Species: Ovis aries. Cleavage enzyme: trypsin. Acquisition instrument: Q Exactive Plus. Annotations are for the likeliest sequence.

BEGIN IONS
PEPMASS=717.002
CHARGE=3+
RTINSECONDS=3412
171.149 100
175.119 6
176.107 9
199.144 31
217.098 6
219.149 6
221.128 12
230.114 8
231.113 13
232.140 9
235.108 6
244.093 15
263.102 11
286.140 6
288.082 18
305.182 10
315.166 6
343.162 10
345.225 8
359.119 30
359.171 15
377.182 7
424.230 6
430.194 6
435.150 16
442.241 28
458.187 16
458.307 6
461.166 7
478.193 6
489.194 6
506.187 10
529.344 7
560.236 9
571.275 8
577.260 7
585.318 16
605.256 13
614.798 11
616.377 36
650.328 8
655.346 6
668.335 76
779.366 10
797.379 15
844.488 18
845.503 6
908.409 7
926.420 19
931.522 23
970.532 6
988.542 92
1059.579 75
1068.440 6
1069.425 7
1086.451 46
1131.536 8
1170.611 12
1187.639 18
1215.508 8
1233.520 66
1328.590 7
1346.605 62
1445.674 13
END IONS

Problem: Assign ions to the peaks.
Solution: 305.18 -> y3; 442.24 -> y4; 668.34 -> y6; 797.38 -> y7; 926.42 -> y8; 1086.45 -> y9; 1233.52 -> y10; 1346.61 -> y11; 1445.67 -> y12; 199.14 -> b2; 424.23 -> y4-H2O; 650.33 -> y6-H2O; 779.37 -> y7-H2O; 908.41 -> y8-H2O; 1068.44 -> y9-H2O; 1069.43 -> y9-NH3; 1215.51 -> y10-H2O; 1328.59 -> y11-H2O; 171.15 -> a2; 235.11 -> int(FD-CO); 244.09 -> int(GDA); 263.10 -> int(FD); 286.14 -> int(DAV); 288.08 -> int(DGD); 343.16 -> int(GDAV); 359.12 -> int(DGDA); 435.15 -> int(FDGD)

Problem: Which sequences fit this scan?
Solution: {"VVFDGDAVLFC(cam)EEPEHGTK": "99%"}

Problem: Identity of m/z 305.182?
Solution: Ion: y3. m/z: 305.182. Corresponds to the last 3 residues (GTK), charge 1+.

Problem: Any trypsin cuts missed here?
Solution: There are none.